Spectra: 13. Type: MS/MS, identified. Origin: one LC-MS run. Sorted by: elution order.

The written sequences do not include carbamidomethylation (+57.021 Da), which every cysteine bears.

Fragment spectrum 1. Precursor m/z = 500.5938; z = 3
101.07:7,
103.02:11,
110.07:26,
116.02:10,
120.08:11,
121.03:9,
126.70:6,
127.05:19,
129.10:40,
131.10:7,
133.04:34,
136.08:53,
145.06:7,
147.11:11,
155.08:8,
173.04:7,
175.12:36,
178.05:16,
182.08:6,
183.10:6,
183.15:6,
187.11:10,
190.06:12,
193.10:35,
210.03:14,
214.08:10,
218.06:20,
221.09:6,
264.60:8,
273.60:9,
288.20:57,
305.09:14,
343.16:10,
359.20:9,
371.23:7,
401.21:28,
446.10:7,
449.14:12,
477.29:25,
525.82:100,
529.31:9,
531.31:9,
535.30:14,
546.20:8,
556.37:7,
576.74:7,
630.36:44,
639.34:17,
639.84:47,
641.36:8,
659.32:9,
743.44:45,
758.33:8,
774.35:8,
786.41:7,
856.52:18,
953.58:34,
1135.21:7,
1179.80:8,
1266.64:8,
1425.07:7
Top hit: CGSGSPPIITKPER selected as M+1
Estimated confidence: very strong
PTMs: only the fixed ones | Measured neutral mass: 1498.760 Da (M+1 peak)
Peaks accounted for:
| m/z | ion |
|---|---|
| 525.82 | y9^2 |
| 743.44 | y6 |
| 630.36 | y5 |
| 175.12 | y1 |
| 953.58 | y8 |
| 133.04 | a1 |
| 401.21 | y3 |
| 477.29 | y8^2 |
| 218.06 | b2 |
| 127.05 | int GS-H2O |
| 856.52 | y7 |
| 305.09 | b3 |
| 449.14 | b5 |
| 190.06 | a2 |
| 529.31 | y4 |
| 546.20 | b6 |
| 641.36 | y12^2 |
| 145.06 | int GS |

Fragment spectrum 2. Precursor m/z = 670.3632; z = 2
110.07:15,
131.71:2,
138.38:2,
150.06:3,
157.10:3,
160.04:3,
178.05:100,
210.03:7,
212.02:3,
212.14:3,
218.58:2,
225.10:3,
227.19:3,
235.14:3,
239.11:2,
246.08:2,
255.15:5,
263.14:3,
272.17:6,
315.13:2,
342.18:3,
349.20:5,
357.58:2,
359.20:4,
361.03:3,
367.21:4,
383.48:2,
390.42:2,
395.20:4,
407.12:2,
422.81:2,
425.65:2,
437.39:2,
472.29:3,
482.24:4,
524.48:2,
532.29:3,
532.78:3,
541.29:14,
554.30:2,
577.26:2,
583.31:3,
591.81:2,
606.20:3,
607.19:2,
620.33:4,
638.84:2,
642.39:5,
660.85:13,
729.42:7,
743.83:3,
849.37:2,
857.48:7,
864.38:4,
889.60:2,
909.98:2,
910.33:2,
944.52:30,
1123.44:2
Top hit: VGTHSQSGLLSPR selected as M+1
Estimated confidence: very strong
PTMs: none | Measured neutral mass: 1338.712 Da (M+1 peak)
Peaks accounted for:
| m/z | ion |
|---|---|
| 944.52 | y9 |
| 110.07 | H immonium |
| 541.29 | y10^2 |
| 660.85 | p-H2O^2 |
| 729.42 | y7 |
| 857.48 | y8 |
| 272.17 | y2 |
| 642.39 | y6 |
| 255.15 | y2-NH3 |
| 620.33 | y12^2 |
| 395.20 | b4 |
| 359.20 | y3 |
| 367.21 | a4 |
| 482.24 | b5 |
| 532.78 | y10-NH3^2 |
| 532.29 | y10-H2O^2 |
| 472.29 | y4 |
| 342.18 | y3-NH3 |
| 225.10 | int HS |
| 583.31 | y11-NH3^2 |
| 157.10 | b2 |
| 239.11 | int TH |
| 591.81 | y11^2 |

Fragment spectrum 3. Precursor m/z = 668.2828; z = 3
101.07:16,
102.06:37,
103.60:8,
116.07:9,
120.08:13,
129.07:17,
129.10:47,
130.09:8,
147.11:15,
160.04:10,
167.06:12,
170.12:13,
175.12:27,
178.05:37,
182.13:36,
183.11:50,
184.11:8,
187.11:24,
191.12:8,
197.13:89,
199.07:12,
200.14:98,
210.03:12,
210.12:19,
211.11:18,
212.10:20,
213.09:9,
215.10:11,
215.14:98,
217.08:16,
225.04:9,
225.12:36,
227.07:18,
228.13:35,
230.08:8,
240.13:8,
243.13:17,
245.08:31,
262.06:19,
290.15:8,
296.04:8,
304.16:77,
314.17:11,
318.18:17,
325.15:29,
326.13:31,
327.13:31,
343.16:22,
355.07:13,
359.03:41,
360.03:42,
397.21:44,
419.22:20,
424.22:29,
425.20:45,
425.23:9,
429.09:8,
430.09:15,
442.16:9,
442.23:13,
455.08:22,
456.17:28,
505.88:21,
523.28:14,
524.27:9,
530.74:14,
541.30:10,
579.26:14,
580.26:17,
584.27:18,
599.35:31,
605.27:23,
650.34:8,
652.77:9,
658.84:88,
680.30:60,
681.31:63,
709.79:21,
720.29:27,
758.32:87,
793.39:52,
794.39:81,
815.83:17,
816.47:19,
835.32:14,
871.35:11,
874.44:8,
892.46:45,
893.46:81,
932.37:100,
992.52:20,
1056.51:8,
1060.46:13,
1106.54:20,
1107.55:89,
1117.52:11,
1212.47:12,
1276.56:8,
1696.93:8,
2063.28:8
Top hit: EIEDPNDEKPDDWDER selected as M+1
Estimated confidence: very strong
PTMs: none | Species: Sus scrofa | Measured neutral mass: 2001.827 Da (M+1 peak)
Peaks accounted for:
| m/z | ion |
|---|---|
| 932.37 | y7 |
| 215.14 | a2 |
| 758.32 | y12^2 |
| 304.16 | y2 |
| 102.06 | a1 |
| 225.12 | b2-H2O |
| 327.13 | int DPN |
| 456.17 | int EDPN |
| 720.29 | y5 |
| 175.12 | y1 |
| 605.27 | y4 |
| 709.79 | y11^2 |
| 584.27 | int PNDEK |
| 243.13 | b2 |
| 815.83 | y13^2 |
| 835.32 | y6 |
| 530.74 | y8^2 |
| 1060.46 | y8 |
| 871.35 | y14-H2O^2 |
| 652.77 | y10^2 |
| 442.16 | int DPND |

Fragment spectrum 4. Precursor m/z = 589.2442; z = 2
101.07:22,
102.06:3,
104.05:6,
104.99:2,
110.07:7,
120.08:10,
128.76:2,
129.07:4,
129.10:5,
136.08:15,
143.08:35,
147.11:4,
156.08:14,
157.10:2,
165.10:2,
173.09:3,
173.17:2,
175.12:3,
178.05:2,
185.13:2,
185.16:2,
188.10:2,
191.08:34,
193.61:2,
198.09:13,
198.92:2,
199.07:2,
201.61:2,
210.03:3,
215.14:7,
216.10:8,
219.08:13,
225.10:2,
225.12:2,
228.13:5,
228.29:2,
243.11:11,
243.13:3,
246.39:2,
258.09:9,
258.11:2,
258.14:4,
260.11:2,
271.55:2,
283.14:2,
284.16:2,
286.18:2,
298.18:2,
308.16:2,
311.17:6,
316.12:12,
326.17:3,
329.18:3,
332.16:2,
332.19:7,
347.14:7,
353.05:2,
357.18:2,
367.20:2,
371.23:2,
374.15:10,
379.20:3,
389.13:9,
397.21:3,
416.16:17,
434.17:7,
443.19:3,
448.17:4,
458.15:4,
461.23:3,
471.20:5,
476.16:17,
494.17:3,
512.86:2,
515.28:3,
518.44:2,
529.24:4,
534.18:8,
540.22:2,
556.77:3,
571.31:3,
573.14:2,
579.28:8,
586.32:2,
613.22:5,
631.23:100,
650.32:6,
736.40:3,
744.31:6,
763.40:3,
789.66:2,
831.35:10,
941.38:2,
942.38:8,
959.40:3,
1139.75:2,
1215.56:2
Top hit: SMQSIPCMSH
Estimated confidence: very strong
PTMs: only the fixed ones | Measured neutral mass: 1176.474 Da
Peaks accounted for:
| m/z | ion |
|---|---|
| 631.23 | y5 |
| 191.08 | a2 |
| 101.07 | Q immonium |
| 476.16 | int PCMS |
| 416.16 | b4-H2O |
| 156.08 | y1 |
| 198.09 | int QS-H2O |
| 219.08 | b2 |
| 316.12 | y5^2 |
| 243.11 | y2 |
| 831.35 | y7 |
| 374.15 | y3 |
| 258.09 | int PC |
| 389.13 | int PCM |
| 942.38 | y8-NH3 |
| 216.10 | int QS |
| 534.18 | y4 |
| 434.17 | b4 |
| 347.14 | b3 |
| 110.07 | H immonium |
| 311.17 | int QSI-H2O |
| 744.31 | y6 |
| 104.05 | M immonium |
| 613.22 | y5-H2O |
| 471.20 | y8-H2O^2 |
| 529.24 | b5-H2O |
| 959.40 | y8 |
| 329.18 | int QSI |
| 225.10 | y2-H2O |
| 260.11 | int MQ |
| 298.18 | int SIP |
| 188.10 | int QS-CO |

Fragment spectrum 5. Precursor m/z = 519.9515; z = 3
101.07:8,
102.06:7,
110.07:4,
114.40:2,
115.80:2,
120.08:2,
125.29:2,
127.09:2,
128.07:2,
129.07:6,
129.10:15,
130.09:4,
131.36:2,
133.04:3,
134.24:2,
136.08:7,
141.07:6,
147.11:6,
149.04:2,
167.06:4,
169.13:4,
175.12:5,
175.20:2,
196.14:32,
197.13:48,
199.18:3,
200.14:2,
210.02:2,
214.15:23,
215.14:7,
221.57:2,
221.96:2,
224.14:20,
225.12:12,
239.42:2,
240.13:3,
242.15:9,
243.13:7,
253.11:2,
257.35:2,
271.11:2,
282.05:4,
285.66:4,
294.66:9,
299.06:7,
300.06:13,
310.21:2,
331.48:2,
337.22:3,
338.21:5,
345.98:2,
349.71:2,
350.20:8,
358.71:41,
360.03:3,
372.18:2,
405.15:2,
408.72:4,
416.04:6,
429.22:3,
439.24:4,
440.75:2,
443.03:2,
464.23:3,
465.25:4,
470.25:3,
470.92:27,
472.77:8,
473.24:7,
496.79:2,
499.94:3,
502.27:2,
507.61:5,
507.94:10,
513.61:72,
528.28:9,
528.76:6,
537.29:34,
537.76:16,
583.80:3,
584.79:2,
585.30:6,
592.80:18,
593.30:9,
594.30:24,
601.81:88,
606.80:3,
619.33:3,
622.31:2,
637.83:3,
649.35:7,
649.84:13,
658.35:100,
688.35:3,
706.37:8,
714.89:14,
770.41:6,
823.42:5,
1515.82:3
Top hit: QLLEELDRRQEK selected as M+1
Estimated confidence: very strong
PTMs: none | Measured neutral mass: 1556.833 Da (M+1 peak)
Peaks accounted for:
| m/z | ion |
|---|---|
| 658.35 | y10^2 |
| 601.81 | y9^2 |
| 513.61 | p-H2O^3 |
| 358.71 | y5^2 |
| 537.29 | y8^2 |
| 214.15 | a2 |
| 224.14 | b2-H2O |
| 592.80 | y9-H2O^2 |
| 129.10 | y1-H2O |
| 714.89 | y11^2 |
| 649.84 | y10-NH3^2 |
| 225.12 | b2-NH3 |
| 528.28 | y8-H2O^2 |
| 593.30 | y9-NH3^2 |
| 242.15 | b2 |
| 101.07 | a1 |
| 472.77 | y7^2 |
| 350.20 | y5-NH3^2 |
| 215.14 | int LE-CO |
| 102.06 | E immonium |
| 243.13 | int LE |
| 649.35 | y10-H2O^2 |
| 147.11 | y1 |
| 823.42 | b7-H2O |
| 338.21 | b3-NH3 |
| 439.24 | y10^3 |
| 130.09 | y1-NH3 |
| 337.22 | b3-H2O |
| 372.18 | int LEE |
| 349.71 | y5-H2O^2 |

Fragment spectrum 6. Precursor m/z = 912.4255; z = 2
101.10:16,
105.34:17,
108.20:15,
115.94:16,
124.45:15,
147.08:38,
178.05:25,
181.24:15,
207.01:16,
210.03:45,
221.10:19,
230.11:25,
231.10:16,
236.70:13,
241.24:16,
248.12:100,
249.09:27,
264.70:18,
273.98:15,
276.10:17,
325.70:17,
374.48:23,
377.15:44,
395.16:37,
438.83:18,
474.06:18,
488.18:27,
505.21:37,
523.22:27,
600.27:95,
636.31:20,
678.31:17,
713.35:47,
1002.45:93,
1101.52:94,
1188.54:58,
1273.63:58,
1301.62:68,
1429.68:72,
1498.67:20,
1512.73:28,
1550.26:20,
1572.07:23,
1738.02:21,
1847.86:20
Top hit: GRSPSDISSDVSIQM(+15.99)TQ
Estimated confidence: very strong
PTMs: oxidation on M15 | Measured neutral mass: 1822.836 Da
Peaks accounted for:
| m/z | ion |
|---|---|
| 248.12 | y2 |
| 600.27 | b6 |
| 1101.52 | b11 |
| 1002.45 | b10 |
| 1429.68 | b14 |
| 1301.62 | b13 |
| 1188.54 | b12 |
| 1273.63 | a13 |
| 713.35 | b7 |
| 377.15 | y3-H2O |
| 147.08 | y1 |
| 505.21 | y4-H2O |
| 395.16 | y3 |
| 1512.73 | b15-CH4SO |
| 249.09 | int M(+15.99)T |
| 523.22 | y4 |
| 230.11 | y2-H2O |
| 636.31 | y5 |
| 221.10 | int M(+15.99)T-CO |
| 276.10 | int QM(+15.99) |
| 231.10 | y2-NH3 |

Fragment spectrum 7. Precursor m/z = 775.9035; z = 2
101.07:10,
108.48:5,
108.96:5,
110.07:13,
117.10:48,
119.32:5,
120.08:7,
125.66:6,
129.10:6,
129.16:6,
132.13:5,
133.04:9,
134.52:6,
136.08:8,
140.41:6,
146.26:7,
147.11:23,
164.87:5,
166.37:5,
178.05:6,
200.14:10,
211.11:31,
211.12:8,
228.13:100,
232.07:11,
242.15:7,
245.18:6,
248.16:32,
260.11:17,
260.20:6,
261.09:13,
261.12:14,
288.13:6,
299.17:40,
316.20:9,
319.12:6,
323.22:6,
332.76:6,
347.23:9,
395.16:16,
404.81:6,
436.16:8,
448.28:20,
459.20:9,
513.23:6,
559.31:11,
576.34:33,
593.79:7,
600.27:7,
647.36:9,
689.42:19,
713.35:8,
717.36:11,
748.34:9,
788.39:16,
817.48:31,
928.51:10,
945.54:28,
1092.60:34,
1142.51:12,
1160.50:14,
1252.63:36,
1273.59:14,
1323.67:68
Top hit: VQACFQQIQTVTK
Estimated confidence: very strong
PTMs: only the fixed ones | Measured neutral mass: 1549.792 Da
Peaks accounted for:
| m/z | ion |
|---|---|
| 228.13 | b2 |
| 1323.67 | y11 |
| 299.17 | b3 |
| 1252.63 | y10 |
| 1092.60 | y9 |
| 576.34 | y5 |
| 248.16 | y2 |
| 211.11 | b2-NH3 |
| 817.48 | y7 |
| 945.54 | y8 |
| 147.11 | y1 |
| 448.28 | y4 |
| 689.42 | y6 |
| 232.07 | int AC |
| 717.36 | y12-H2O^2 |
| 559.31 | y5-NH3 |
| 200.14 | a2 |
| 101.07 | Q immonium |
| 928.51 | y8-NH3 |
| 459.20 | b4 |
| 133.04 | C(cam) immonium |
| 347.23 | y3 |
| 436.16 | int CFQ |
| 120.08 | F immonium |
| 242.15 | int QI |
| 129.10 | y1-H2O |

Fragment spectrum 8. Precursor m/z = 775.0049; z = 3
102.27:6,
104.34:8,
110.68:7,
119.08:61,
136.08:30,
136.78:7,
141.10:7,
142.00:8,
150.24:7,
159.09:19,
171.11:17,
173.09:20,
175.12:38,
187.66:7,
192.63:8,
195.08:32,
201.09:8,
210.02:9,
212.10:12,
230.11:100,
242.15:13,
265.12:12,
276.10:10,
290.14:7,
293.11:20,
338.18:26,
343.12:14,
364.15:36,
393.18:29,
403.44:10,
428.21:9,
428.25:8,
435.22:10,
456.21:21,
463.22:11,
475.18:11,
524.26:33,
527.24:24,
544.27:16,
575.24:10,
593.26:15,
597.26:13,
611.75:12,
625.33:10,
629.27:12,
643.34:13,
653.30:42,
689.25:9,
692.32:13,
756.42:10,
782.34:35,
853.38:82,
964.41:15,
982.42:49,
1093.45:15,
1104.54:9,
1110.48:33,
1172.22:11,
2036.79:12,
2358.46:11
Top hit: TQYEAVATSNM(+15.99)QEAEEWYR selected as M+1
Estimated confidence: very strong
PTMs: oxidation on M11 | Measured neutral mass: 2321.993 Da (M+1 peak)
Peaks accounted for:
| m/z | ion |
|---|---|
| 230.11 | b2 |
| 853.38 | y6 |
| 982.42 | y7 |
| 653.30 | y4 |
| 175.12 | y1 |
| 364.15 | int YEA |
| 782.34 | y5 |
| 524.26 | y3 |
| 1110.48 | y8 |
| 136.08 | Y immonium |
| 393.18 | b3 |
| 338.18 | y2 |
| 293.11 | int YE |
| 173.09 | int AT |
| 159.09 | W immonium |
| 171.11 | int AV |
| 1093.45 | y8-NH3 |
| 593.26 | b5 |
| 964.41 | y7-H2O |
| 242.15 | int AVA |
| 597.26 | y9-CH4SO^2 |
| 692.32 | b6 |
| 212.10 | b2-H2O |
| 265.12 | int YE-CO |
| 629.27 | y9^2 |
| 463.22 | int YEAV |
| 575.24 | b5-H2O |
| 276.10 | int M(+15.99)Q |
| 201.09 | int EA |

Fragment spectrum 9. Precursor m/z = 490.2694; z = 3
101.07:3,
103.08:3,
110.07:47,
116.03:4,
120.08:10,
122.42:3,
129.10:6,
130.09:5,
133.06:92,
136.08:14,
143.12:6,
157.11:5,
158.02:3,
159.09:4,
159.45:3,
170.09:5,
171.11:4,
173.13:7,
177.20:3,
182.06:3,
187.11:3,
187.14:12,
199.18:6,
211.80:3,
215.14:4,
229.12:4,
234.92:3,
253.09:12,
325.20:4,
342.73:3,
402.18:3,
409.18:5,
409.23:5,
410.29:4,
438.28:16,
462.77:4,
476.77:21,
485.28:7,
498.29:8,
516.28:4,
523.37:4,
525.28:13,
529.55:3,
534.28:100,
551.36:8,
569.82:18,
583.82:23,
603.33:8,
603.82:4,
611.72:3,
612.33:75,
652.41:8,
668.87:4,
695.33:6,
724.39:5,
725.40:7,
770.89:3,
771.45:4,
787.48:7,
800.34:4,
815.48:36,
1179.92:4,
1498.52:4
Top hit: RPAILTYHDVGLN
Estimated confidence: very strong
PTMs: none | Measured neutral mass: 1467.786 Da
Peaks accounted for:
| m/z | ion |
|---|---|
| 534.28 | b9^2 |
| 133.06 | y1 |
| 612.33 | b11^2 |
| 110.07 | H immonium |
| 815.48 | b7 |
| 583.82 | b10^2 |
| 476.77 | b8^2 |
| 438.28 | b4 |
| 136.08 | Y immonium |
| 525.28 | b9-H2O^2 |
| 253.09 | int HD |
| 187.14 | int LT-CO |
| 652.41 | b6 |
| 551.36 | b5 |
| 603.33 | b11-H2O^2 |
| 787.48 | a7 |
| 143.12 | int GL-CO |
| 409.18 | int HDVG |
| 523.37 | a5 |
| 603.82 | b11-NH3^2 |
| 668.87 | b12^2 |
| 116.03 | y1-NH3 |
| 171.11 | int GL |
| 215.14 | int LT |
| 410.29 | a4 |
| 325.20 | b3 |
| 229.12 | y2-NH3 |
| 402.18 | int TYH |

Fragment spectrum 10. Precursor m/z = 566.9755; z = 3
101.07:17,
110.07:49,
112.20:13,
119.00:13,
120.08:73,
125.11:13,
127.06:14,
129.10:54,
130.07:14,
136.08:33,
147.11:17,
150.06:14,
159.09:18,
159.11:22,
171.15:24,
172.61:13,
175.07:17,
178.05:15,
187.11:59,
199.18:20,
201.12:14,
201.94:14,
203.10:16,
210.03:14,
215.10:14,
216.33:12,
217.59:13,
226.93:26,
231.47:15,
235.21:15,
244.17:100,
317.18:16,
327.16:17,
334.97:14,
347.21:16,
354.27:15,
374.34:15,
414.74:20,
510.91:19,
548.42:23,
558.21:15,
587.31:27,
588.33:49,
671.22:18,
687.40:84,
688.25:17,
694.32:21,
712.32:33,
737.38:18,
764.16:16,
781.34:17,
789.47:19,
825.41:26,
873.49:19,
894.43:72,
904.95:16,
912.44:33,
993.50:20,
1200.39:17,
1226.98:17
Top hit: LSDHTSALSVVSSAVPK selected as M+1
Estimated confidence: very strong
PTMs: none | Species: Sus scrofa | Measured neutral mass: 1697.905 Da (M+1 peak)
Peaks accounted for:
| m/z | ion |
|---|---|
| 244.17 | y2 |
| 687.40 | y7 |
| 894.43 | b9-H2O |
| 129.10 | y1-H2O |
| 588.33 | y6 |
| 110.07 | H immonium |
| 912.44 | b9 |
| 712.32 | b7 |
| 825.41 | b8 |
| 694.32 | b7-H2O |
| 993.50 | b10-H2O |
| 873.49 | y9 |
| 147.11 | y1 |
| 201.12 | b2 |

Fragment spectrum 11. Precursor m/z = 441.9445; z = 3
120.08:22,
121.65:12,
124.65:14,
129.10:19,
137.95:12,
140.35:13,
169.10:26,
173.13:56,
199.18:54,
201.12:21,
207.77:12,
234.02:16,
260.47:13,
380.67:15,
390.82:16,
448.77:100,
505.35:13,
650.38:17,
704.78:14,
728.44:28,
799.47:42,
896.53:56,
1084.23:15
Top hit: LLSLPASLRPQK selected as M+1
Estimated confidence: strong
PTMs: none | Measured neutral mass: 1322.812 Da (M+1 peak)
Peaks accounted for:
| m/z | ion |
|---|---|
| 448.77 | y8^2 |
| 896.53 | y8 |
| 173.13 | int LS-CO |
| 199.18 | a2 |
| 799.47 | y7 |
| 728.44 | y6 |
| 169.10 | int PA |
| 201.12 | int LS |
| 129.10 | y1-H2O |

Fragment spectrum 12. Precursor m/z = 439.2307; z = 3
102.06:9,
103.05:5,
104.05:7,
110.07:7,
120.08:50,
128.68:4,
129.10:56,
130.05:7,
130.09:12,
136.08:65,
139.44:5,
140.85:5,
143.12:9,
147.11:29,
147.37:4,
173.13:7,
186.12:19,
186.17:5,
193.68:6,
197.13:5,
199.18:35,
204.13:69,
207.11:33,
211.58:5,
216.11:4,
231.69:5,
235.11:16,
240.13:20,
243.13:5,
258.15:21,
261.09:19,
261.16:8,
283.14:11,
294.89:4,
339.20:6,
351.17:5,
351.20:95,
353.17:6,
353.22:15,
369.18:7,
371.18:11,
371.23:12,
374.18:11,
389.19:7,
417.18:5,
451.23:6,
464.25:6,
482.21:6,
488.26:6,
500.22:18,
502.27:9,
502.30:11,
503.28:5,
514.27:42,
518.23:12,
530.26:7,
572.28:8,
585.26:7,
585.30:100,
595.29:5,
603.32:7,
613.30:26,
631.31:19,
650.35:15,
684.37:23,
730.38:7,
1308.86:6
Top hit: EKMELVAYFGK selected as M+1
Estimated confidence: very strong
PTMs: none | Measured neutral mass: 1314.670 Da (M+1 peak)
Peaks accounted for:
| m/z | ion |
|---|---|
| 585.30 | y5 |
| 351.20 | y3 |
| 204.13 | y2 |
| 136.08 | Y immonium |
| 129.10 | y1-H2O |
| 120.08 | F immonium |
| 514.27 | y4 |
| 207.11 | int AY-CO |
| 147.11 | y1 |
| 613.30 | b5-H2O |
| 684.37 | y6 |
| 258.15 | b2 |
| 240.13 | b2-H2O |
| 186.12 | y2-H2O |
| 631.31 | b5 |
| 261.09 | int ME |
| 500.22 | b4-H2O |
| 235.11 | int AY |
| 130.09 | y1-NH3 |
| 518.23 | b4 |
| 371.18 | b3-H2O |
| 374.18 | int MEL |
| 502.27 | int KMEL |
| 102.06 | a1 |
| 104.05 | M immonium |
| 389.19 | b3 |
| 603.32 | a5 |
| 730.38 | b6 |
| 243.13 | int EL |

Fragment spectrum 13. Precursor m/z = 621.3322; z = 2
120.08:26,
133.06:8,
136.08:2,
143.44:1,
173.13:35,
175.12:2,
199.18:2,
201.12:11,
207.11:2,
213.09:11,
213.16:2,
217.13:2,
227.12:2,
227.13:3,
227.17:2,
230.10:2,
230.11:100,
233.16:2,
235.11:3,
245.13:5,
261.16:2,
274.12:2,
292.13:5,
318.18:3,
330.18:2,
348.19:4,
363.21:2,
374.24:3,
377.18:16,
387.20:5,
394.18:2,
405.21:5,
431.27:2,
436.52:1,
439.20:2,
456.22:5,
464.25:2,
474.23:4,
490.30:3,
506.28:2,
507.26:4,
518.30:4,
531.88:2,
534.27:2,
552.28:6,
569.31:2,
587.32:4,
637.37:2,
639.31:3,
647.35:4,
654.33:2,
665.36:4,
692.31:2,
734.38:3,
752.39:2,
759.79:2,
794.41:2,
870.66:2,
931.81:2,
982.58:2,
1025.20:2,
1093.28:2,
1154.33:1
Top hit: SIFSGFLLFPN
Estimated confidence: strong
PTMs: none | Measured neutral mass: 1240.650 Da
Peaks accounted for:
| m/z | ion |
|---|---|
| 230.11 | y2 |
| 173.13 | a2 |
| 120.08 | F immonium |
| 377.18 | y3 |
| 201.12 | b2 |
| 213.09 | y2-NH3 |
| 133.06 | y1 |
| 405.21 | int IFSG |
| 245.13 | int FP |
| 292.13 | int FSG |
| 474.23 | b5-H2O |
| 348.19 | b3 |
| 318.18 | int GFL |
| 734.38 | b7-H2O |
| 235.11 | int FS |
| 639.31 | b6 |
| 374.24 | int FLL |
| 439.20 | int FSGF |
| 330.18 | b3-H2O |
| 207.11 | int FS-CO |
| 261.16 | int IF |
| 217.13 | int FP-CO |
| 431.27 | int GFLL |
| 233.16 | int IF-CO |
| 199.18 | int LL-CO |
| 227.17 | int LL |
| 752.39 | b7 |
| 274.12 | int FSG-H2O |

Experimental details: Sample origin: Sus scrofa domesticus. Native AMPA receptor complexes were purified from pig cerebellar synaptosomes with a GluA4-selective nanobody and analysed by label-free semi-quantitative proteomics to define core subunit and auxiliary subunit (TARP) composition. Triplicate purifications compared digitonin solubilisation, solubilisation with LMNG, and digitonin solubilisation after immunodepletion of GluA2. Conditions of this sample: material: cerebellar synaptosome AMPA receptor complexes; treatment: GluA4 nanobody (Nb74) pull-down. Proteins were proteolysed with trypsin. Fragmentation by HCD; spectra measured on Q Exactive Plus.